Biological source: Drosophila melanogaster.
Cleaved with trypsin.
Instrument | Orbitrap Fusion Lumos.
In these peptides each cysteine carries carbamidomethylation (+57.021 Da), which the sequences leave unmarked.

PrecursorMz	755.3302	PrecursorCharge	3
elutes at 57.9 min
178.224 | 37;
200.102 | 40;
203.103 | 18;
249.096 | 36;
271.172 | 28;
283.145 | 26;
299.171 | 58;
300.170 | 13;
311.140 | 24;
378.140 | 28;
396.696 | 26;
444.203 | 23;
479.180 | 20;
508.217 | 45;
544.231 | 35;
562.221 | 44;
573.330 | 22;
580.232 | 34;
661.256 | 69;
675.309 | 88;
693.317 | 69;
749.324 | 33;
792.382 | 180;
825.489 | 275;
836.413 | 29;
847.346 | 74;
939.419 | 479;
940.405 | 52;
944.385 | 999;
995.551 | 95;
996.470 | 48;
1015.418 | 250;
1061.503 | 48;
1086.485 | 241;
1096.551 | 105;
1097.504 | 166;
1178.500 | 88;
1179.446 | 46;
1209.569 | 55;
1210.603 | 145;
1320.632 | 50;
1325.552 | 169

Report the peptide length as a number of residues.
Its length is 18 residues.

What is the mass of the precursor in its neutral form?
2262.969 Da [(m/z − 1.00728) × 3].

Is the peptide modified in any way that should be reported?
Yes. Mods: cyclisation to pyroglutamate on the N-terminus and oxidation on M8.

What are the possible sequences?
[-17.0265]-QHETTLVM[+15.9949]FYAPWCGHCK
Confidence in the match: 99%

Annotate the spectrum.
- y_7, 944.385
- b_8, 939.419
- y_8, 1015.418
- b_9, 1086.485
- b_7, 792.382
- y_10, 1325.552
- y_9, 1178.500
- b_6-H2O, 675.309
- y_6, 847.346
- y_5, 661.256
- b_6, 693.317
- y_8 2+, 508.217
- b_5-H2O, 562.221
- b_2, 249.096
- b_5, 580.232
- precursor-H2O 3+, 749.324
- b_3, 378.140
- int. FY-CO, 283.145
- b_7 2+, 396.696
- int. FY, 311.140
- y_3, 444.203
- b_4, 479.180
- int. TT, 203.103

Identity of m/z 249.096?
The annotation at m/z 249.096 is b_2, which stands for the first 2 residues (QH), charge 1+.

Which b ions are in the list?
b2, b3, b4, b5, b6, b7, b8 and b9.